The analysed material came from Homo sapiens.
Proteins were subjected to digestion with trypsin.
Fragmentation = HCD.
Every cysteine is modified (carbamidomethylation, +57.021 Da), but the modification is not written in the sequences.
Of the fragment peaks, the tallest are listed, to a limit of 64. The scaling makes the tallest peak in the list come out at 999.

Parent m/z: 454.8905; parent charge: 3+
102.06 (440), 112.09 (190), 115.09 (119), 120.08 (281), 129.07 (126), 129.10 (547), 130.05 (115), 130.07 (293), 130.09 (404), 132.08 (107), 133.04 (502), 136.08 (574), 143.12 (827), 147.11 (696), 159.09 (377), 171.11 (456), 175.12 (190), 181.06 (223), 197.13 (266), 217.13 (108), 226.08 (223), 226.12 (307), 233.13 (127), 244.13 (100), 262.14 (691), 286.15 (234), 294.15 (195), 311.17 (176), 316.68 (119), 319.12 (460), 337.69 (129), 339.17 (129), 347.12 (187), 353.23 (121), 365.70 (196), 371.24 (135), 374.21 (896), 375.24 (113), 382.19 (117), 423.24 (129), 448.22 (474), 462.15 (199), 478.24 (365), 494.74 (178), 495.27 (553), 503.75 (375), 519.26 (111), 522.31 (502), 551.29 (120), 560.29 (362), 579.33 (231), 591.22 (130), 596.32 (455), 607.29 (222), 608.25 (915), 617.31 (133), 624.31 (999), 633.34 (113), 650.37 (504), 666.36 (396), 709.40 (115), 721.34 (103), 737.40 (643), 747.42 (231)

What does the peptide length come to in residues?
Number of residues: 10.

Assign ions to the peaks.
b5-H2O (624.31) | y4 (608.25) | y1 (147.11) | y2 (262.14) | b6-H2O (737.40) | b4-H2O (495.27) | y1-H2O (129.10) | imm C(cam) (133.04) | y3 (448.22) | internal CW-CO (319.12) | a1 (102.06) | y1-NH3 (130.09) | imm W (159.09) | y7(2+) (503.75) | y8(2+) (560.29) | internal RE (286.15) | b2-H2O (226.08) | internal CWD (462.15) | imm R-NH3 (112.09) | internal CW (347.12) | y7-H2O(2+) (494.74) | y9(2+) (617.31) | y4-NH3 (591.22) | b3-H2O (339.17) | y8-H2O(2+) (551.29) | y5 (721.34) | y2-H2O (244.13)

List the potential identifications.
ENLREICWDK
Conf.: 99%

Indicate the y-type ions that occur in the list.
y1, y2, y3, y4, y5, y7, y8 and y9.

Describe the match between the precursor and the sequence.
The computed m/z is 454.8872; the error is therefore +7.2 ppm.

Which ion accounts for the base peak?
Ion b5-H2O is the peak at m/z 624.31: the first 5 residues (ENLRE), charge 1+ after loss of water.

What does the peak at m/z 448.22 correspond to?
The ion at m/z 448.22 is y3, corresponding to the last 3 residues (WDK), charge 1+.